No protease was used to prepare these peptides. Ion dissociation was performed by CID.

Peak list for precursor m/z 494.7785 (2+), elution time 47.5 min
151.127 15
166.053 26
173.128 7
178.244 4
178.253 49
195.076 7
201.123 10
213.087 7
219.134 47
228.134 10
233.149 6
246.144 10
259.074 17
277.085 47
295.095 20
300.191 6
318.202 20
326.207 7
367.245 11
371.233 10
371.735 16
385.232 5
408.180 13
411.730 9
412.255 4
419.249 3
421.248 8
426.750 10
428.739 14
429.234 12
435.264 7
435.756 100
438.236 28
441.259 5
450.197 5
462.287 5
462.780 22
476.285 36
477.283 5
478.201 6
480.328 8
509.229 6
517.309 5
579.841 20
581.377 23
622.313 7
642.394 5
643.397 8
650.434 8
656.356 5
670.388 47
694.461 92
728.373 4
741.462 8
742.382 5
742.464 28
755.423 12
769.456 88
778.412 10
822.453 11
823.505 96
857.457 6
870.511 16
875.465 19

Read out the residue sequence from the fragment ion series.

At charge 2+, a precursor m/z of 494.7785 gives a neutral mass of 987.542 Da.

y-ion series, C-terminus onward, starting at 19.018 (water plus a proton):
y1 166.053: +147.035 = M(+15.99)
y2 295.095: +129.042 = E
y3 408.180: +113.085 = L/I
y4 509.229: +101.049 = T
y5 622.313: +113.084 = L/I
y6 778.412: +156.099 = R
y7 875.465: +97.053 = P
Subtracting the last y ion from MH+: 113.08 = L/I

Start at 1.007 (a proton) and follow the b series from the N-terminus:
b? 367.245: +366.238 = a gap, left open
b? 480.328: +113.083 = L/I
b? 581.377: +101.049 = T
b? 694.461: +113.084 = L/I
b? 823.505: +129.044 = E
What is left from the last b ion to MH+ less water: 147.03 = M(+15.99)

Matched to IPRITIEM[Oxidation], 987.542 Da calc. The ladders do not distinguish L from I.

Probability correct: 99%
Annotated peaks: y1 166.053; y2 295.095; y3 408.180; y4 509.229; y5 622.313; y6 778.412; y7 875.465; y7++ 438.236; b3 367.245; b4 480.328; b5 581.377; b6 694.461; b7 823.505; b7++ 412.255; y2-H2O 277.085; y7-H2O 857.457; y7-H2O++ 429.234; prec-CH4SO++ 462.780